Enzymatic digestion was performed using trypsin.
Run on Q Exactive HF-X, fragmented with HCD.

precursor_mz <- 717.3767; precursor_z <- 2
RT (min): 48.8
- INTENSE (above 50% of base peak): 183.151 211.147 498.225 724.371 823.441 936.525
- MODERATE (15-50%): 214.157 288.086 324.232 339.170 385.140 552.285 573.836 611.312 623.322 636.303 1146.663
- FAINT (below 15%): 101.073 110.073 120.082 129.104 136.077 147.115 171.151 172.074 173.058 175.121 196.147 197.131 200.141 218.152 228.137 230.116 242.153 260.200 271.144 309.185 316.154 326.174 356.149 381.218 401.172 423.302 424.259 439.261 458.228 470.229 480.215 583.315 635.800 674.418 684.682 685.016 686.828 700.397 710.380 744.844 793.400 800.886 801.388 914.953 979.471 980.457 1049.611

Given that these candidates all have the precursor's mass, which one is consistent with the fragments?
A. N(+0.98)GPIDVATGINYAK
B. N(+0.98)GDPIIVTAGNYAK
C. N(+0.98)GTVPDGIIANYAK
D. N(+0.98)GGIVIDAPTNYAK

Candidate B. Ion matches (b and y): 6 for A, 17 for B, 5 for C and 4 for D.

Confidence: confident
Peak annotations: y8 = 823.441 | y9 = 936.525 | y7 = 724.371 | int. PI-28 = 183.151 | int. PI = 211.147 | b5 = 498.225 | b3 = 288.086 | int. PII = 324.232 | b6 = 611.312 | y6 = 623.322 | y11^2 = 573.836 | b4 = 385.140 | y5 = 552.285 | y11 = 1146.663 | a5 = 470.229 | y10 = 1049.611 | y1-18 = 129.104 | b2 = 173.058 | y1 = 147.115 | int. DPI = 326.174 | y2 = 218.152 | y2-18 = 200.141 | int. PIIV = 423.302 | b7 = 710.380 | y3 = 381.218 | a6 = 583.315 | b5-18 = 480.215 | Imm-Y = 136.077 | int. TAG = 230.116 | int. DPII = 439.261 | int. GN = 172.074